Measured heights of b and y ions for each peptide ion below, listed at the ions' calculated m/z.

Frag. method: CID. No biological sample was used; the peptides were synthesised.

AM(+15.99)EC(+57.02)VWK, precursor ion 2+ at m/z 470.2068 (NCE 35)
147.11	70	y1
219.08	140	b2
333.19	320	y2
348.12	70	b3
432.26	80	y3
434.69	330	y6²⁺
508.15	30	b4
592.29	180	y4
607.22	140	b5
721.33	999	y5
793.30	210	b6
868.37	30	y6

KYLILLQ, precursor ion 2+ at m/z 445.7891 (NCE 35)
147.08	360	y1
260.16	470	y2
292.17	30	b2
373.24	619	y3
405.25	200	b3
486.33	220	y4
518.33	659	b4
599.41	40	y5
631.42	599	b5
744.50	999	b6
762.48	10	y6

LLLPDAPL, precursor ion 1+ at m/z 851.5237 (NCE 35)
300.19	30	y3
340.26	10	b3
512.27	709	y5
552.34	20	b5
623.38	999	b6
625.36	300	y6
720.43	30	b7

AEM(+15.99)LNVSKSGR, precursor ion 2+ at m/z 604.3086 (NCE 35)
319.17	312	y3
348.12	187	b3
447.27	187	y4
504.27	999	y9²⁺
534.30	749	y5
568.79	125	y10²⁺
575.25	62	b5
633.37	375	y6
674.32	187	b6
747.41	562	y7
860.49	375	y8